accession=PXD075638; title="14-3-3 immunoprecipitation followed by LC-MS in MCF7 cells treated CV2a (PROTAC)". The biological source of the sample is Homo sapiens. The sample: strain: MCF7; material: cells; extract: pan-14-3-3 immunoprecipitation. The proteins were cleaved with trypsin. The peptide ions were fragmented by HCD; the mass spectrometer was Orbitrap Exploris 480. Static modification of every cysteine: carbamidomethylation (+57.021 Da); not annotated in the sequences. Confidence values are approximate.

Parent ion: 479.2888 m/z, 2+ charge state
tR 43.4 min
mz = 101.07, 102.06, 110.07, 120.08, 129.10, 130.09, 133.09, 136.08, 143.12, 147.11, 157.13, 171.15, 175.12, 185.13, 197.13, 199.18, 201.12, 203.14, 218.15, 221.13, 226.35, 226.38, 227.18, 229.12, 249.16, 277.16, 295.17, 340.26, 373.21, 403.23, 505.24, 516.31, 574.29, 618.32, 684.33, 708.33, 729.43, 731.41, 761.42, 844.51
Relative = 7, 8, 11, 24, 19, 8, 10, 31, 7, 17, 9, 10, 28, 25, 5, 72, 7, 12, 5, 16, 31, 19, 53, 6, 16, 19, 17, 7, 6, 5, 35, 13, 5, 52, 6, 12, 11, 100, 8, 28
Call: ILLLSQDR
ID confidence: 98%
Molecular formula: C42H76N12O13 | Calculated monoisotopic mass: 956.5655 Da | Bonds covered: 4 of 7 | Protein: Mitogen-activated protein kinase kinase kinase 3 (MAP3K3, Q99759) | Protein positions: 118-125 | Species: Homo sapiens | Neutral mass: 956.563 Da | Residues whose order the peaks leave open: S5-D7
Identified fragments: y6 (731.41); a2 (199.18); b2 (227.18); y5 (618.32); y4 (505.24); y1 (175.12); Imm-Q (101.07); b3 (340.26); int. LS (201.12)